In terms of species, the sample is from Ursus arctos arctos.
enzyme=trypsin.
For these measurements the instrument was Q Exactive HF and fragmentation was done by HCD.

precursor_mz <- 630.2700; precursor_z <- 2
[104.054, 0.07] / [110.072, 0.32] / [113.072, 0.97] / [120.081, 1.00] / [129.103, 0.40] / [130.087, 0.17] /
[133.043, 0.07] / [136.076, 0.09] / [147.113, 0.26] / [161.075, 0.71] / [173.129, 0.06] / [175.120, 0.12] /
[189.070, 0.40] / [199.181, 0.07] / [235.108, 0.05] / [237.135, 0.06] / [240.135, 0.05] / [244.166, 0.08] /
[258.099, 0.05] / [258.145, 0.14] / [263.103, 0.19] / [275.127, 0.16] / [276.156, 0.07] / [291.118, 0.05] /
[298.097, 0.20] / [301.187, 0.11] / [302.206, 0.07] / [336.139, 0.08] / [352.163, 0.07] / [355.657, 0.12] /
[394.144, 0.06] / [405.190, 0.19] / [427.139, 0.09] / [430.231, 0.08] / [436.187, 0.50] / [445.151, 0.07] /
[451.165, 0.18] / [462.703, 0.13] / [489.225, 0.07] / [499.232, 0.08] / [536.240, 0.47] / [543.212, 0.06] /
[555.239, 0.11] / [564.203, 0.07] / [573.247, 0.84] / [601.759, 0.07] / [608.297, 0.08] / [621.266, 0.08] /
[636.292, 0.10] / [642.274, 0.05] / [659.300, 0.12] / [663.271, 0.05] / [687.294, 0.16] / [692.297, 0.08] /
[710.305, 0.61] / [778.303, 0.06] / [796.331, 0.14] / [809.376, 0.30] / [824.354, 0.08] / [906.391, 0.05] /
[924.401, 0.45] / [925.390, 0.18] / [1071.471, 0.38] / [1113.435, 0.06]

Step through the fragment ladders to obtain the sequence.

With a charge of 2+, the precursor at m/z 630.2700 amounts to 1258.525 Da as a neutral molecule.

From a start of water plus a proton (19.018), the y ions read from the C-terminal end:
y1 147.113: +128.095 = K
y2 276.156: +129.043 = E
y3 436.187: +160.031 = C(+57.02)
y4 573.247: +137.060 = H
y5 710.305: +137.058 = H
y6 809.376: +99.071 = V
y7 924.401: +115.025 = D
y8 1071.471: +147.070 = F
Gap from the last y ion to MH+: 188.06 = tentatively G + M, or S + T, order unknown

Reading from the N-terminal end, the b series starts at a proton (1.007):
b2 189.070: +188.063 = tentatively G + M, or S + T, order unknown
b3 336.139: +147.069 = F
b4 451.165: +115.026 = D
b6 687.294: +236.129 = tentatively H + V, order unknown
b7 824.354: +137.060 = H
b9 1113.435: +289.081 = tentatively C(+57.02) + E, order unknown
Gap from the last b ion to MH+ - H2O: 128.09 = K

Putting the steps together: [gap 188.063]FDVHHC[Carbamidomethyl]EK. This is not a full sequence.

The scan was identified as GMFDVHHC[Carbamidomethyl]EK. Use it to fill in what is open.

The gap of 188.063 is GM, calculated 188.062.
Its calculated mass is 1258.522 Da, and the precursor gives 1258.525.

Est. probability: 0.99
Ions assigned: 104.054 = Imm-M | 110.072 = Imm-H | 120.081 = Imm-F | 129.103 = y1-H2O | 130.087 = y1-NH3 | 133.043 = Imm-C(cam) | 147.113 = y1 | 161.075 = a2 | 189.070 = b2 | 235.108 = int. FD-CO | 237.135 = int. VH | 258.145 = y2-H2O | 263.103 = int. FD | 275.127 = int. HH | 276.156 = y2 | 298.097 = int. HC[Carbamidomethyl] | 336.139 = b3 | 352.163 = int. DVH | 355.657 = y5^2 | 394.144 = int. MFD | 405.190 = y6^2 | 427.139 = int. HC[Carbamidomethyl]E | 436.187 = y3 | 451.165 = b4 | 462.703 = y7^2 | 489.225 = int. DVHH | 499.232 = int. FDVH | 536.240 = y8^2 | 555.239 = y4-H2O | 564.203 = int. HHC[Carbamidomethyl]E | 573.247 = y4 | 601.759 = y9^2 | 621.266 = p-H2O^2 | 659.300 = a6 | 687.294 = b6 | 692.297 = y5-H2O | 710.305 = y5 | 809.376 = y6 | 824.354 = b7 | 906.391 = y7-H2O | 924.401 = y7 | 1071.471 = y8 | 1113.435 = b9